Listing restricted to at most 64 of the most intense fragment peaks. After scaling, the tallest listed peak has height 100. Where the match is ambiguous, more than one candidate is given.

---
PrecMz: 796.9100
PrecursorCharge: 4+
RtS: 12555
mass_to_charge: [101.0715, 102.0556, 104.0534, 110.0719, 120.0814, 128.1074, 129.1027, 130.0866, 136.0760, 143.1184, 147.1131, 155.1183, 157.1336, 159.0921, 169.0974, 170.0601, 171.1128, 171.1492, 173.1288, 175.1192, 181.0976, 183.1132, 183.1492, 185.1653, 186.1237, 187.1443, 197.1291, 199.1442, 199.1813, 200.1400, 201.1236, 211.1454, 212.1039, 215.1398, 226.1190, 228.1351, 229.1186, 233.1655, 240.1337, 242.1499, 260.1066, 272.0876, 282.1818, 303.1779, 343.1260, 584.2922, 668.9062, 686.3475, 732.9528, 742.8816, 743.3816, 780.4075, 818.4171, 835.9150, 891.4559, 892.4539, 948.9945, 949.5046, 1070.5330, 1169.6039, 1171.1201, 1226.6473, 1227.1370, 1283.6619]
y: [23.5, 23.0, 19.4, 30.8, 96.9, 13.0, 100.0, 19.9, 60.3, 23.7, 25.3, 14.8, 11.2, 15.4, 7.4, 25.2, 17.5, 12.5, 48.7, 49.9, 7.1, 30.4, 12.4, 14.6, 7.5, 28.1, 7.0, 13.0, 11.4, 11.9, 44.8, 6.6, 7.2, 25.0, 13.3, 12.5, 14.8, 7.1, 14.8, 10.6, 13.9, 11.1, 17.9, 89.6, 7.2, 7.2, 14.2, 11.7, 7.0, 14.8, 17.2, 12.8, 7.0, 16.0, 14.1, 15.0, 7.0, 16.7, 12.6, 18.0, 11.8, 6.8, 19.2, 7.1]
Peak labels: 175.12 -> y(1) +R | 303.18 -> y(2) +Q | 686.35 -> y(11)++ | 742.88 -> y(12)++ +L | 835.92 -> y(14)++ +AD | 892.45 -> y(15)++ +L | 948.99 -> y(16)++ +L | 1169.60 -> y(20)++ | 1227.14 -> y(21)++ +N(deam) | 818.42 -> y(21)+++ | 1283.66 -> y(22)++ +I | 201.12 -> b(2) +VT | 183.11 -> b(2)-H2O | 282.18 -> b(3)-H2O | 173.13 -> a(2) | 101.07 -> imm Q | 102.06 -> imm E | 104.05 -> imm M | 743.38 -> y(12)++ isotope
Ranking:
  VTVMSTIN(deam)PTKDLLADLIGC(cam)QRLPEDQR: 0.90
Chemical formula: C135H230N38O46S2
Precursor mass error: -5.0 ppm
Matched intensity: 37%
Bonds covered: 11 of 27
Protein: Serine/threonine-protein kinase PRP4 homolog (PRP4K, Q13523)
Position in protein: 943-970
Species: Homo sapiens
Measured neutral mass: 3183.611 Da
Stretches of unproven order: V1-T2, V3-T6, P9-D12, A15-D16, I18-D26

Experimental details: The sample under study is from Homo sapiens. Proteins were proteolysed with trypsin. How were the ions fragmented? By HCD.